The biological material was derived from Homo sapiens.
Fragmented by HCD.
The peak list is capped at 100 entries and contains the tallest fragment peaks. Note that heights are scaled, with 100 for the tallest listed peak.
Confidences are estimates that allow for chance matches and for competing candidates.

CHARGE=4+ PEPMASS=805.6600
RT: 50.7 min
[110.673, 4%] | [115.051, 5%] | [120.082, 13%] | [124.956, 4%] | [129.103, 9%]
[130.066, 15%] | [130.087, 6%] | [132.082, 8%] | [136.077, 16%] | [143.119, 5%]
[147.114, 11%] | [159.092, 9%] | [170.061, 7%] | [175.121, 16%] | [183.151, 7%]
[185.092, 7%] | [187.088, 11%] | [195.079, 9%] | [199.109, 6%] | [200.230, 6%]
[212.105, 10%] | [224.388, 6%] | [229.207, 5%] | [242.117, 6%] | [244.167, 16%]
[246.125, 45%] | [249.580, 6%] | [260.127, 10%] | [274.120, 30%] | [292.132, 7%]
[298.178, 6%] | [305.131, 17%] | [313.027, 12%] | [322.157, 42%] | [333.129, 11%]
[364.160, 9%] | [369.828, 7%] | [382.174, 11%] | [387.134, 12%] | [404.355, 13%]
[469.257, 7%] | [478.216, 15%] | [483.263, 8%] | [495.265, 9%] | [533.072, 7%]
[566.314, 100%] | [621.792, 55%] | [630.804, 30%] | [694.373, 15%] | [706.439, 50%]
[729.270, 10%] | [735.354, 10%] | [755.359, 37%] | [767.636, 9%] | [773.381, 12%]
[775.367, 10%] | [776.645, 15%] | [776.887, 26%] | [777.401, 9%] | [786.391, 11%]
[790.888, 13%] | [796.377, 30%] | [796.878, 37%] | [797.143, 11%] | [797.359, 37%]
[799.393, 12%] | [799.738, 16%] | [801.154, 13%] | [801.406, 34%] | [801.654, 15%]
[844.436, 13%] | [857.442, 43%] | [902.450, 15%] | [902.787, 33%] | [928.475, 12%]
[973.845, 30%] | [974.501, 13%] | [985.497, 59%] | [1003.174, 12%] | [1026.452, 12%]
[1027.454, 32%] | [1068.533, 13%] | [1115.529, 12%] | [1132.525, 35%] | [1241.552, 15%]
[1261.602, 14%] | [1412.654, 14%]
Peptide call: (ac)-GGFFKNPEPELLVRWYQMGAYQPFFR - 90%
Molecular formula: C155H215N37O37S
Matched intensity: 25%
Bond coverage: 7 of 25
Explained peaks: 120.082 [immonium F] | 136.077 [immonium Y] | 159.092 [immonium W] | 175.121 [y1] | 292.132 [GAY internal] | 469.257 [y3] | 478.216 [WYQ internal] | 566.314 [y4] | 694.373 [y5] | 801.154 [p-H2O++++] | 801.406 [p-NH3++++] | 801.654 [p-NH3++++ isotope] | 857.442 [y6] | 928.475 [y7] | 985.497 [y8]